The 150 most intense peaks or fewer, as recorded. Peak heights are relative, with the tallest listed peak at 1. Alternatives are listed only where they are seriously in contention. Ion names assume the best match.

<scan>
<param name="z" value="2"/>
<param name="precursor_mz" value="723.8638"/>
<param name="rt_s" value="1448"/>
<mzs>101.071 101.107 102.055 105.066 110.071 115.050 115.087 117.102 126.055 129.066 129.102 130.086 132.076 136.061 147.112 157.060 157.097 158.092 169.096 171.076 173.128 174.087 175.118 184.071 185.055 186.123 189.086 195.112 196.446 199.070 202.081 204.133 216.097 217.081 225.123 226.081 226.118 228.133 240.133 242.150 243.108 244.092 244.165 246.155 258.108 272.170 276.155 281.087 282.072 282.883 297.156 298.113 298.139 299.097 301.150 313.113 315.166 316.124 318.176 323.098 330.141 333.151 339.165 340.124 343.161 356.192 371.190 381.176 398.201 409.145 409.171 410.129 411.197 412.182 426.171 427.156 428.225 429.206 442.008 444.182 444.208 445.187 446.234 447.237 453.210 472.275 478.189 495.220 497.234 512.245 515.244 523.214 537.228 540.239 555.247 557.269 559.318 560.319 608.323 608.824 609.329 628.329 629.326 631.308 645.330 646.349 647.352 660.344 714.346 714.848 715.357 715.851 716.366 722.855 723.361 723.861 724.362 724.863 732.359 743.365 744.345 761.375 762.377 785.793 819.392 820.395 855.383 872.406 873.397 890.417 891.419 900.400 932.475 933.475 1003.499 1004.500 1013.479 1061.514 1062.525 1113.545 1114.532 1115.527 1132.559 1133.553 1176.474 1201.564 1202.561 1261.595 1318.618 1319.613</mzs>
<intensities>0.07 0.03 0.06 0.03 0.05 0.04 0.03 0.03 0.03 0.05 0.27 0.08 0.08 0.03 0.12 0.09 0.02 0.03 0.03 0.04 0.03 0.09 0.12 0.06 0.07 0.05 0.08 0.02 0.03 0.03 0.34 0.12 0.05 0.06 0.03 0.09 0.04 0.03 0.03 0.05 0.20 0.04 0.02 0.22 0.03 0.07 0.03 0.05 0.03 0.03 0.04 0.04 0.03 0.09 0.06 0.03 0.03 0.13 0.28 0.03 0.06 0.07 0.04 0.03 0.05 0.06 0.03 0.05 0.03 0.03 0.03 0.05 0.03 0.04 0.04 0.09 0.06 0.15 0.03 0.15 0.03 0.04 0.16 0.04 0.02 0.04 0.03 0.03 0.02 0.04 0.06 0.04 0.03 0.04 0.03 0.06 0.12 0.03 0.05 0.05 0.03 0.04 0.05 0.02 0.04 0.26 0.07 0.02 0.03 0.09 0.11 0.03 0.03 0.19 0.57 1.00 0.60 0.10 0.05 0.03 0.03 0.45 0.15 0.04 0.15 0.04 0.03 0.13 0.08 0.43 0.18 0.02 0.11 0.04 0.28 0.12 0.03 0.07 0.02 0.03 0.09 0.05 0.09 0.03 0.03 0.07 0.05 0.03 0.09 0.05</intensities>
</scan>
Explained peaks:
175.118 → y1 +R
246.155 → y2 +A
645.330 → y6
732.359 → y7 +S
819.392 → y8 +S
932.475 → y9 +L
1061.514 → y10 +E
1132.559 → y11 +A
1261.595 → y12 +E
631.308 → y12^2
1318.618 → y13 +G
186.123 → b2 +KG
315.166 → b3 +E
515.244 → b5 +AE
628.329 → b6 +L
715.357 → b7 +S
1201.564 → b12
158.092 → y1-NH3
714.346 → y7-H2O
169.096 → b2-NH3
297.156 → b3-H2O
298.139 → b3-NH3
497.234 → b5-H2O
101.107 → a1
714.848 → precursor-H2O^2
723.861 → precursor^2
101.071 → imm. Q
102.055 → imm. E
716.366 → b7 isotope
724.362 → precursor^2 isotope
724.863 → precursor^2 2nd isotope
820.395 → y8 isotope
933.475 → y9 isotope
1062.525 → y10 isotope
1133.553 → y11 isotope
1202.561 → b12 isotope
1319.613 → y13 isotope
Interpretation: KGEAELSSGVQDAR
Probability correct: 0.99
Molecular formula: C58H99N19O24
Precursor error: +1.4 ppm
Share of listed intensity explained: 30%
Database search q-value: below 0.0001
Protein match: ADP-ribosylation factor-like 9 (arl9, A0A671UW07)
Position in protein: 232-245
Taxon: Sparus aurata
Neutral mass: 1445.713 Da
Order not fixed by the main ion series: G9-D12

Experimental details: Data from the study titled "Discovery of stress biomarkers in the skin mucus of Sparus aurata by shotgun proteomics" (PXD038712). The biological source of the sample is Sparus aurata. Sample conditions: material: skin mucus; treatment: hypoxia. The digestion used trypsin. Recorded on Q Exactive.